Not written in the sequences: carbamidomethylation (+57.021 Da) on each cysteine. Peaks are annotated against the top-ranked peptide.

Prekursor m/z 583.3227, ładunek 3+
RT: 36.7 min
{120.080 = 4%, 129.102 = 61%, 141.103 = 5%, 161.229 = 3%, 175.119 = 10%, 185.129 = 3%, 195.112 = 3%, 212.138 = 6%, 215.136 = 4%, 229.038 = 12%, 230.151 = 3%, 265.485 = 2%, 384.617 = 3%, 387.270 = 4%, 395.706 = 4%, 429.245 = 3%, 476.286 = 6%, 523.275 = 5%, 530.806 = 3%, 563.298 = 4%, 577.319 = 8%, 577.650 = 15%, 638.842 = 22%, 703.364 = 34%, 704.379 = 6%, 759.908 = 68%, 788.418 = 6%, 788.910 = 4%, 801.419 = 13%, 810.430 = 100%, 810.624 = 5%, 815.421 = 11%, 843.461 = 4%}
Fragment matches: 175.119: y1 | 387.270: y3 | 530.806: y9++ | 638.842: y11++ | 703.364: y12++ | 759.908: y13++ | 810.430: y14++ | 230.151: b2 | 843.461: y7-NH3 | 801.419: y14-H2O++ | 212.138: b2-H2O | 577.319: prec-H2O+++ | 577.650: prec-NH3+++ | 215.136: internal TI
Rank 1: KTIESETVRTSEVLR [99%]
Modified residues: none; Molecular formula: C73H130N22O27; Calculated mass: 1746.9476 Da; Precursor mass error: -0.7 ppm; Share of listed intensity explained: 66%; Backbone bonds with an ion: 7 of 14; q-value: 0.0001; Order taken from the database: S5-E6, T7-E12, V13-L14

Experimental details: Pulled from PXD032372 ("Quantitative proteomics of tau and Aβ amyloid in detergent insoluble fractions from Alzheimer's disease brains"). Derived from Homo sapiens. Experimental condition: material: frontal cortex; clinical group: Alzheimer's disease. Protease: Lys-N. Note that the data were acquired on Orbitrap Eclipse with HCD fragmentation.